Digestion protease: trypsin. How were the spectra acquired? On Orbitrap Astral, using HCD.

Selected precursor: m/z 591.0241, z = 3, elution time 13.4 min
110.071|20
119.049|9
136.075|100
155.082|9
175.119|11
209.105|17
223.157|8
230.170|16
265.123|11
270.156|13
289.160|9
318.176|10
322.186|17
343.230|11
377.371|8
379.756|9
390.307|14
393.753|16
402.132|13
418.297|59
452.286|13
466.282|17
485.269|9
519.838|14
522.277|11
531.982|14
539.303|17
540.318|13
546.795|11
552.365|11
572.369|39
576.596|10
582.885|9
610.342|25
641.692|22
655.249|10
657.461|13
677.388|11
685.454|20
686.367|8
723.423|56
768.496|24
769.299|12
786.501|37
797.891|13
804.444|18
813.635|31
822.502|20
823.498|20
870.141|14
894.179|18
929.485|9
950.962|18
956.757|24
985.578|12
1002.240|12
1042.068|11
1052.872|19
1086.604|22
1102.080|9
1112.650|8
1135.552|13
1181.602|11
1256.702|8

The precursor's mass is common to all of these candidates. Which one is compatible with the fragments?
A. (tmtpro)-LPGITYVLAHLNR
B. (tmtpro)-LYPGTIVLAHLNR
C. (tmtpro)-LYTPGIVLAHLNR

(A)

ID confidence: 99%
What each peak is:
m/z 175.119: y1
m/z 289.160: y2
m/z 539.303: y4
m/z 270.156: y4(2+)
m/z 610.342: y5
m/z 723.423: y6
m/z 822.502: y7
m/z 1086.604: y9
m/z 1256.702: y11
m/z 677.388: y12(2+)
m/z 418.297: b1
m/z 572.369: b3
m/z 685.454: b4
m/z 786.501: b5
m/z 522.277: y4-NH3
m/z 768.496: b5-H2O
m/z 390.307: a1
m/z 657.461: a4
m/z 155.082: PG internal
m/z 322.186: LAH internal
m/z 110.071: H immonium
m/z 136.075: Y immonium
m/z 823.498: y7 isotope